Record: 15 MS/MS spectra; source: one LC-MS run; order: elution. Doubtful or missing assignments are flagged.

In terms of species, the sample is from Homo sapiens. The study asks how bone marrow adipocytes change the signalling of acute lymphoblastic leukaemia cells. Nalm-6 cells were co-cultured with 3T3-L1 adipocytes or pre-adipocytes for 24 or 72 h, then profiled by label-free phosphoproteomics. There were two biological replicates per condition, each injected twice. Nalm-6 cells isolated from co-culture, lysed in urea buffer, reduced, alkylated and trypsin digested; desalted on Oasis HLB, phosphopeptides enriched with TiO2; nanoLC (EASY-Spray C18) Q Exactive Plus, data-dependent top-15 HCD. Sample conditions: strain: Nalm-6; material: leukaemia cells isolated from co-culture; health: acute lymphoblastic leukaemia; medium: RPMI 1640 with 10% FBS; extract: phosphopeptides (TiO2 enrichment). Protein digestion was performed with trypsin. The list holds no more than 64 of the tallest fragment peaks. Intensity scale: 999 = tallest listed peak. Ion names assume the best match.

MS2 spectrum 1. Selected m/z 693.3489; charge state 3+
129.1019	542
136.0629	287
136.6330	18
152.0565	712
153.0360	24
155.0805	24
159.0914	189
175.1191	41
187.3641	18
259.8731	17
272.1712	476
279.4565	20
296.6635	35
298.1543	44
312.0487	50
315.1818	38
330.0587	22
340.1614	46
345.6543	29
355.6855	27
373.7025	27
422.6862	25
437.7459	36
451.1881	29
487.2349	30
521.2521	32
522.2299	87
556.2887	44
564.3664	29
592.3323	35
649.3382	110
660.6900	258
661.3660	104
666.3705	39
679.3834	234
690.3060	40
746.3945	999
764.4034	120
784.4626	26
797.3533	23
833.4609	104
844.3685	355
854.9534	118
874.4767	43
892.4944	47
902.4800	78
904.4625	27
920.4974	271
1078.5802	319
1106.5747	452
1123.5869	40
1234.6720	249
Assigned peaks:
PG internal: 155.0805
W immonium: 159.0914
y1: 175.1191
y2: 272.1712
y6-H3PO4++: 296.6635
WK internal: 315.1818
y6++: 345.6543
y8-H3PO4++: 373.7025
y8++: 422.6862
y9-H3PO4++: 437.7459
PGSWK internal: 556.2887
y7-H3PO4: 649.3382
prec-H3PO4+++: 660.6900
b7-H2O: 661.3660
b13++: 666.3705
b7: 679.3834
y6: 690.3060
y8-H3PO4: 746.3945
b9: 833.4609
y8: 844.3685
b18-H3PO4++: 854.9534
y9-H3PO4: 874.4767
a10: 892.4944
b10-H2O: 902.4800
b10: 920.4974
a11: 1078.5802
b11: 1106.5747
b12: 1234.6720
Possible identities: {"RPAPAVSPGSWKPGPPGS(+79.97)PR": "90%"}
Mass error: -0.5 ppm; Neutral mass: 2077.025 Da

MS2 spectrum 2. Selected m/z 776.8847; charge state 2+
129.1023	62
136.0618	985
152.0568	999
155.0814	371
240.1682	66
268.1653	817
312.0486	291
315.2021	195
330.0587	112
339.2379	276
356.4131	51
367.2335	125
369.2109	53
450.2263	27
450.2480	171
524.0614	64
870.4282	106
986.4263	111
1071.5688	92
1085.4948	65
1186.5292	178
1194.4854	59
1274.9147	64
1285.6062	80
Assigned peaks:
y1-H2O: 129.1023
b2: 155.0814
a3: 240.1682
b3: 268.1653
y3: 315.2021
a4: 339.2379
b4: 367.2335
y9: 986.4263
y10: 1085.4948
y11: 1186.5292
y12: 1285.6062
Possible identities: {"PGLVTVTSSQST(+79.97)PAK": "35%", "PGLVTVTSSQS(+79.97)TPAK": "15%", "PGLVTVTSS(+79.97)QSTPAK": "15%", "PGLVTVTS(+79.97)SQSTPAK": "10%"}
Neutral mass: 1551.755 Da

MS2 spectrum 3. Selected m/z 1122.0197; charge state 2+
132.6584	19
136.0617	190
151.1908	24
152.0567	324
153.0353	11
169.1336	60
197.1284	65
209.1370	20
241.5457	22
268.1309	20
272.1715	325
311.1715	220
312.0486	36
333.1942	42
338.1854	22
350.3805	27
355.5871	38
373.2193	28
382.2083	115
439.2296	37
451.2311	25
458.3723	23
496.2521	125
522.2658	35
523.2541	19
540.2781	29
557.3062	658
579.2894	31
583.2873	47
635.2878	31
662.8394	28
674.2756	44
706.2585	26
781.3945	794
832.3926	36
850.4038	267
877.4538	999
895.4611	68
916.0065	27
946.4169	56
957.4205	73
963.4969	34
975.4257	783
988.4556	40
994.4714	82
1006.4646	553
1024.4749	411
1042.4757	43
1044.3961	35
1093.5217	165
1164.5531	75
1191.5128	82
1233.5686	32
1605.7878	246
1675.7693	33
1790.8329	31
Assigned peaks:
PV-CO internal: 169.1336
PV internal: 197.1284
y2: 272.1715
PVN internal: 311.1715
y3: 373.2193
APVN internal: 382.2083
PVNAG internal: 439.2296
b5-H2O: 451.2311
b6-H2O: 522.2658
b6-NH3: 523.2541
b6: 540.2781
y5: 557.3062
b7-H2O: 579.2894
b9: 781.3945
b10-H2O: 850.4038
y9-H3PO4: 877.4538
y9-H2O: 957.4205
b11-H2O: 963.4969
y9: 975.4257
y20++: 994.4714
y11-H3PO4: 1093.5217
y12-H3PO4: 1164.5531
y11: 1191.5128
y17-H3PO4: 1605.7878
y19-H3PO4: 1790.8329
Possible identities: {"SAPVNAGPSSLASEPPGS(+79.97)PSTPR": "90%"}
Mass error: -0.8 ppm; Neutral mass: 2242.025 Da

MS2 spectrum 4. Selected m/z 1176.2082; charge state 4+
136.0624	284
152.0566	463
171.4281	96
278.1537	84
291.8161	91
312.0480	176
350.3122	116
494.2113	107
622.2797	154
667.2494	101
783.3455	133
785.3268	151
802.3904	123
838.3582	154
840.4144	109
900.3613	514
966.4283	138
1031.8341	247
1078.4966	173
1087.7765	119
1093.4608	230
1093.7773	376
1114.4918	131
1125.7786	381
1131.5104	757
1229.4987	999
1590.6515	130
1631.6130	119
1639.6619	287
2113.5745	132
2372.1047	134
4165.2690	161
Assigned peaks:
y2: 278.1537
b5: 622.2797
b6: 785.3268
b7-H3PO4: 802.3904
y7: 838.3582
b7: 900.3613
y8: 966.4283
b20-H3PO4++: 1114.4918
b10-H3PO4: 1131.5104
b10: 1229.4987
y27-NH3++: 1631.6130
y28-H3PO4++: 1639.6619
Possible identities: {"RQS(+79.97)GLYDSQNPPTVNNC(+57.02)AQDRES(+79.97)PDGS(+79.97)YTEEQSQESEMK": "20%", "RQS(+79.97)GLYDSQNPPTVNNC(+57.02)AQDRES(+79.97)PDGSY(+79.97)TEEQSQESEMK": "10%", "RQS(+79.97)GLYDSQNPPTVNNC(+57.02)AQDRES(+79.97)PDGSYT(+79.97)EEQSQESEMK": "10%"}
Neutral mass: 4700.804 Da

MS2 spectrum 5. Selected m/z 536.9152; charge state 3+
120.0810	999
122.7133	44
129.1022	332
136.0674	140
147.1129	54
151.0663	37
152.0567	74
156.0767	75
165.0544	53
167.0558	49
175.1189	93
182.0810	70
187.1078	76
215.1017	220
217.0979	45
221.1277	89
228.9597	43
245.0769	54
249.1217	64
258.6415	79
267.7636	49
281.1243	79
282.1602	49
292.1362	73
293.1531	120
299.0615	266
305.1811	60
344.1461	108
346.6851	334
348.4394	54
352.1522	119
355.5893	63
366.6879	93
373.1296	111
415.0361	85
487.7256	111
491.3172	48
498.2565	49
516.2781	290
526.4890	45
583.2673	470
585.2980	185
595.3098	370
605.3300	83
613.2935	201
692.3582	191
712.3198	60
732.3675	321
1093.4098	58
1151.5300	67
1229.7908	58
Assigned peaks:
F immonium: 120.0810
y1-H2O: 129.1022
y1: 147.1129
y2-NH3: 187.1078
TF-CO internal: 221.1277
TF internal: 249.1217
y5++: 258.6415
y6-H3PO4++: 293.1531
y3: 305.1811
b6++: 346.6851
y7-H3PO4++: 366.6879
y5: 516.2781
y6-H3PO4: 585.2980
b5: 605.3300
b6: 692.3582
y7-H3PO4: 732.3675
Possible identities: {"KLTFDSSFS(+79.97)PNTGK": "70%"}
Neutral mass: 1607.724 Da

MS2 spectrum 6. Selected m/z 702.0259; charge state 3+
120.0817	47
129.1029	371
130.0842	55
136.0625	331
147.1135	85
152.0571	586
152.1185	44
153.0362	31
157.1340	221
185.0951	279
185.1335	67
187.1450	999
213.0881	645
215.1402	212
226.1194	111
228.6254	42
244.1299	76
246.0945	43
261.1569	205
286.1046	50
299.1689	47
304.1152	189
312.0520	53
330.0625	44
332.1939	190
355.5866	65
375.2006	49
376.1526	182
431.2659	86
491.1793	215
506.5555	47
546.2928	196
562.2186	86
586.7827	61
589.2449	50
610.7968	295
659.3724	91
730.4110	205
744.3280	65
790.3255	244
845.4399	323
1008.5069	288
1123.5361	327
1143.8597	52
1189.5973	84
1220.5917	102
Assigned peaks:
y1-H2O: 129.1029
y1-NH3: 130.0842
y1: 147.1135
b3-H2O++: 213.0881
y2-NH3: 244.1299
y2: 261.1569
y3: 332.1939
PDY internal: 376.1526
y4: 431.2659
PDYD internal: 491.1793
y5: 546.2928
PDYDA internal: 562.2186
y11++: 610.7968
y6: 659.3724
y7: 730.4110
y8: 845.4399
y9: 1008.5069
y10: 1123.5361
y11: 1220.5917
Possible identities: {"KAY(+79.97)VRLAPDYDALDVANK selected as M+2": "90%"}
Neutral mass: 2103.056 Da (M+2 peak)

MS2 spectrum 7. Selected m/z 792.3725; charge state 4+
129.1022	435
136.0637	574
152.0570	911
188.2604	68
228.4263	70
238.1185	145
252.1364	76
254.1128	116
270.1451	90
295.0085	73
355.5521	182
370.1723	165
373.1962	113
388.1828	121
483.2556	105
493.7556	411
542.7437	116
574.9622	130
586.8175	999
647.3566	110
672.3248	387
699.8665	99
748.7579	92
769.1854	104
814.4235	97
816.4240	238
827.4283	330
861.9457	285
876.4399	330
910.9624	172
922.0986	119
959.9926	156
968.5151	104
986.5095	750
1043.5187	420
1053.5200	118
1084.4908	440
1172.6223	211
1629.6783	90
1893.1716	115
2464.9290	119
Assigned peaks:
y1-H2O: 129.1022
PTA-H2O internal: 252.1364
PTA internal: 270.1451
b7++: 373.1962
y10++: 586.8175
y18+++: 672.3248
y12++: 699.8665
b8: 816.4240
y15++: 827.4283
y16-H3PO4++: 861.9457
b11-H3PO4: 1053.5200
y10: 1172.6223
Possible identities: {"YSKPTAPAPS(+79.97)APPS(+79.97)PSAPEPPKADLFEQK selected as M+1": "90%"}
Neutral mass: 3165.461 Da (M+1 peak)

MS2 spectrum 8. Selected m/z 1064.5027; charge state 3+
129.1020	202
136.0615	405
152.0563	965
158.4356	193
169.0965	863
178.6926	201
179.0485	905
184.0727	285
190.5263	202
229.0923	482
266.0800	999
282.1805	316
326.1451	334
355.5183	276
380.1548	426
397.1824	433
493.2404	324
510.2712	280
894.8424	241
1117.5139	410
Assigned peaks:
PA internal: 169.0965
y1: 179.0485
b2: 229.0923
y2: 266.0800
PAI internal: 282.1805
b3: 326.1451
b4-NH3: 380.1548
b4: 397.1824
b5-NH3: 493.2404
b5: 510.2712
Possible identities: {"NNPAIVIIGNNGQIHYDHQNDGASQALASC(+57.02)": "60%"}
Neutral mass: 3190.486 Da

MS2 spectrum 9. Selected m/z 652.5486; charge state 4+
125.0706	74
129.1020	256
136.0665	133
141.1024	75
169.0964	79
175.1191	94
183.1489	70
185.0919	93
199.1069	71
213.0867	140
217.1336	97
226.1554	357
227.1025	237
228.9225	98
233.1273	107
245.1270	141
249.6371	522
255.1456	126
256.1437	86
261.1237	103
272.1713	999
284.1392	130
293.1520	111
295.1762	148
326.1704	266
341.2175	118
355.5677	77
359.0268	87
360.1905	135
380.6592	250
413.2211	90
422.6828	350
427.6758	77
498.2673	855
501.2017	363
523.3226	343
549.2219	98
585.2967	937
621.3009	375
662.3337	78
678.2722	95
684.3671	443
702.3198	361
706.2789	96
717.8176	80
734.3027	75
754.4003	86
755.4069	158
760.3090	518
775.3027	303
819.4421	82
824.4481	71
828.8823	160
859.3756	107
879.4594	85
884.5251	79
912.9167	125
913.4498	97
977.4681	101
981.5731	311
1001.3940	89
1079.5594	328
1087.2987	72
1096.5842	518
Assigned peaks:
PA-CO internal: 141.1024
PA internal: 169.0964
y1: 175.1191
PS internal: 185.0919
PE-CO internal: 199.1069
PF-CO internal: 217.1336
b2: 226.1554
PE internal: 227.1025
PF internal: 245.1270
y4++: 249.6371
y2-NH3: 255.1456
PW-CO internal: 256.1437
y2: 272.1713
PW internal: 284.1392
y5++: 293.1520
b3-H3PO4: 295.1762
PFPA internal: 413.2211
y4: 498.2673
b9-H3PO4++: 501.2017
y5: 585.2967
y6: 684.3671
b6: 706.2789
y13++: 754.4003
y7: 755.4069
b7-H3PO4: 775.3027
b14-H3PO4++: 828.8823
b16-H3PO4++: 912.9167
b9-H3PO4: 1001.3940
y10-NH3: 1079.5594
y10: 1096.5842
Possible identities: {"KPS(+79.97)PSES(+79.97)PEPWKPFPAVSPEPR selected as M+1": "90%"}
Neutral mass: 2606.165 Da (M+1 peak)

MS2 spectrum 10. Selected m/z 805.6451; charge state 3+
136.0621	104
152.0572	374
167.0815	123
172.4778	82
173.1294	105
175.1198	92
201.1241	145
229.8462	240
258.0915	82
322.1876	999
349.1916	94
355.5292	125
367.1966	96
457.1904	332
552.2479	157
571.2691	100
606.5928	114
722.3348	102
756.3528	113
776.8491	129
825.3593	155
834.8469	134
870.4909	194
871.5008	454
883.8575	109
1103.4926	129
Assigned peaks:
a2: 173.1294
y1: 175.1198
b2: 201.1241
y2: 322.1876
y9++: 552.2479
y6: 722.3348
y14++: 834.8469
y9: 1103.4926
Possible identities: {"LSTT(+79.97)PS(+79.97)PTS(+79.97)SLHEDGVEDFR": "25%", "LSTT(+79.97)PS(+79.97)PTSS(+79.97)LHEDGVEDFR": "15%", "LSTT(+79.97)PS(+79.97)PT(+79.97)SSLHEDGVEDFR": "10%", "LST(+79.97)TPS(+79.97)PTS(+79.97)SLHEDGVEDFR": "5%"}
Neutral mass: 2413.913 Da

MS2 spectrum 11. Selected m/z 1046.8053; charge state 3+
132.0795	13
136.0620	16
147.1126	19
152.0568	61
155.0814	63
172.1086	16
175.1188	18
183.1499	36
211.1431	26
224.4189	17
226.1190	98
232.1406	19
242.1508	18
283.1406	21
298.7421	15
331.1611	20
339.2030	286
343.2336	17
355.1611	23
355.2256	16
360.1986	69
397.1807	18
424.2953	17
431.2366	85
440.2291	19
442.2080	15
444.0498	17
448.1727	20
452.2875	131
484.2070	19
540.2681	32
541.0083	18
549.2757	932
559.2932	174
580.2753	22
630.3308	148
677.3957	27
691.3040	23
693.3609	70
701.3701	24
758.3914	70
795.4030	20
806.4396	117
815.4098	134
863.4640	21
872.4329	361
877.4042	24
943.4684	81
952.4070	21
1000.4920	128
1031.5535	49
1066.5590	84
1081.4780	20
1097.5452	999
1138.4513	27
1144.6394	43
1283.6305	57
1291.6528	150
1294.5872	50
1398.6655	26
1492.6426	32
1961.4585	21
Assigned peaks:
PG internal: 155.0814
y1: 175.1188
a2: 183.1499
b2: 211.1431
PGA internal: 226.1190
y2: 232.1406
LQ internal: 242.1508
PGAG internal: 283.1406
b3: 339.2030
PGAE internal: 355.1611
y4: 360.1986
PGAGGG internal: 397.1807
a4: 424.2953
y5: 431.2366
b4: 452.2875
y15++: 549.2757
y7: 559.2932
y8: 630.3308
b7: 677.3957
y9: 701.3701
y10: 758.3914
b8: 806.4396
y11: 815.4098
b9: 863.4640
y12: 872.4329
y13: 943.4684
y14: 1000.4920
b11: 1031.5535
y15: 1097.5452
b12: 1144.6394
Possible identities: {"PLQLPGAEGPAIS(+79.97)DGEEGGGEPGAGGGAAGAAGAGR": "99%"}
Mass error: -3.5 ppm; Neutral mass: 3137.394 Da

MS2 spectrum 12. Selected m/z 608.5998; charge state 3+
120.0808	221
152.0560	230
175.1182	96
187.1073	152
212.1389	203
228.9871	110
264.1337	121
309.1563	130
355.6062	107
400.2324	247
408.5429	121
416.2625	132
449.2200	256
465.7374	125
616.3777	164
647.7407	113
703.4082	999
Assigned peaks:
y1: 175.1182
y3: 416.2625
y5: 616.3777
y6: 703.4082
Possible identities: {"GS(+79.97)LS(+79.97)PRS(+79.97)PVSSLQIR": "65%"}
Neutral mass: 1822.778 Da

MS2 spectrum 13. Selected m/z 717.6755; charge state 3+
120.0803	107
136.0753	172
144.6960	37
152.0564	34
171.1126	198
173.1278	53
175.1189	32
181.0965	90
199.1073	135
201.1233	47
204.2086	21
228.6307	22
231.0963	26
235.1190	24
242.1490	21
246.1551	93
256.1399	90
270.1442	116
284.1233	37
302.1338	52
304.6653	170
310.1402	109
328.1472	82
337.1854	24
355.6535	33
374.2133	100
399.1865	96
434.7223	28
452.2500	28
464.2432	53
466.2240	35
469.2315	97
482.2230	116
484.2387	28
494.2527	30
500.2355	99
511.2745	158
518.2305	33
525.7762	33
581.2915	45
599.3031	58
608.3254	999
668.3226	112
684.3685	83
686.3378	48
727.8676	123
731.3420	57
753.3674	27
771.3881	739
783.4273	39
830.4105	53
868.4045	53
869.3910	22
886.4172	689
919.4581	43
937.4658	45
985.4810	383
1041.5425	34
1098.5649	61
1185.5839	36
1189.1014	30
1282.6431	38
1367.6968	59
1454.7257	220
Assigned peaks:
Y immonium: 136.0753
a2: 171.1126
TV-CO internal: 173.1278
y1: 175.1189
b2-H2O: 181.0965
b2: 199.1073
TV internal: 201.1233
TE internal: 231.0963
PH internal: 235.1190
y2: 246.1551
y4++: 256.1399
TEA-H2O internal: 284.1233
TEA internal: 302.1338
y5++: 304.6653
b3-H2O: 310.1402
b3: 328.1472
y3: 374.2133
b4: 399.1865
b5-H2O: 482.2230
y8-H2O++: 484.2387
b5: 500.2355
y4: 511.2745
b6-H2O: 581.2915
b6: 599.3031
y5: 608.3254
b7-H2O: 668.3226
b7: 686.3378
y13-H3PO4++: 727.8676
y6: 771.3881
y7-H2O: 868.4045
y7-NH3: 869.3910
y7: 886.4172
y8: 985.4810
y9: 1098.5649
b13-H3PO4: 1282.6431
y12-H3PO4: 1367.6968
y13-H3PO4: 1454.7257
Possible identities: {"PTEATVSLS(+79.97)SLVDYPHQAR": "95%"}
Mass error: +0.1 ppm; Neutral mass: 2150.005 Da

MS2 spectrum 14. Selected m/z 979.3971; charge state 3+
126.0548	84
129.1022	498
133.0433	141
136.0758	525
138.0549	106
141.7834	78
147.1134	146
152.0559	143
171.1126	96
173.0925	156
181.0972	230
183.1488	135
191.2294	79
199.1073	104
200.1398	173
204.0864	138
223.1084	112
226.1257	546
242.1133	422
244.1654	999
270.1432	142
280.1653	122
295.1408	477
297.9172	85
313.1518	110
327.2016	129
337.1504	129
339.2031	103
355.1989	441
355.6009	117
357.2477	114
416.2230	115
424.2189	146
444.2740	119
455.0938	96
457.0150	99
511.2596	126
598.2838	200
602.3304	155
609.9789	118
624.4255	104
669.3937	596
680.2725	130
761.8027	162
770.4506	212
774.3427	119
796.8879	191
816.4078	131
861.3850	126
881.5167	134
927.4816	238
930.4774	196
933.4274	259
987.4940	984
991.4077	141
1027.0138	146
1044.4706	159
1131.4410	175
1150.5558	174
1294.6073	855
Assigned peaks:
y1-H2O: 129.1022
C(cam) immonium: 133.0433
Y immonium: 136.0758
y1: 147.1134
TP-CO internal: 171.1126
b2: 173.0925
TP-H2O internal: 181.0972
TP internal: 199.1073
b3-H3PO4: 242.1133
y2: 244.1654
PQS-H2O internal: 295.1408
PQS internal: 313.1518
b4-H3PO4: 355.1989
y3: 357.2477
y4: 444.2740
y6: 669.3937
y7: 770.4506
y8: 930.4774
y9: 987.4940
y10: 1150.5558
y12: 1294.6073
Possible identities: {"TAS(+79.97)ISS(+79.97)S(+79.97)PSEGTPTVGSYGC(+57.02)TPQSLPK": "25%", "TAS(+79.97)ISS(+79.97)SPSEGT(+79.97)PTVGSYGC(+57.02)TPQSLPK": "20%", "TAS(+79.97)IS(+79.97)SS(+79.97)PSEGTPTVGSYGC(+57.02)TPQSLPK": "15%", "TAS(+79.97)IS(+79.97)SSPSEGT(+79.97)PTVGSYGC(+57.02)TPQSLPK": "10%"}
Neutral mass: 2935.169 Da

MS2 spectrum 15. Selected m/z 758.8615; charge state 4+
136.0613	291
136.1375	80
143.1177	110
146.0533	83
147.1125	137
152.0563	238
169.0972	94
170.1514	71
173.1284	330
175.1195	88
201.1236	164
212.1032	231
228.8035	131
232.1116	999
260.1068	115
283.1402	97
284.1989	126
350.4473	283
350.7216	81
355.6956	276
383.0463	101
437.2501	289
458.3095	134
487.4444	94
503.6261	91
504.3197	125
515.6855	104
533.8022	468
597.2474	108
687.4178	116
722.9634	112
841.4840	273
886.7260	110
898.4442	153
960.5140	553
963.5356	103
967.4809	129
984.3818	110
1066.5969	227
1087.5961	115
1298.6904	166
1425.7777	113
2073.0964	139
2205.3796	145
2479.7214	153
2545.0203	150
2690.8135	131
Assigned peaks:
a2: 143.1177
y1: 175.1195
b3: 284.1989
y4: 458.3095
y11++: 533.8022
y6: 687.4178
y8: 841.4840
y19-H2O++: 967.4809
y11: 1066.5969
Possible identities: {"GLLAS(+79.97)DLN(+0.98)TDGDMRVTPEPGAGPTQGLLR": "45%", "GLLASDLNTDGDMRVT(+79.97)PEPGAGPTQGLLR selected as M+1": "5%"}
Neutral mass: 3031.417 Da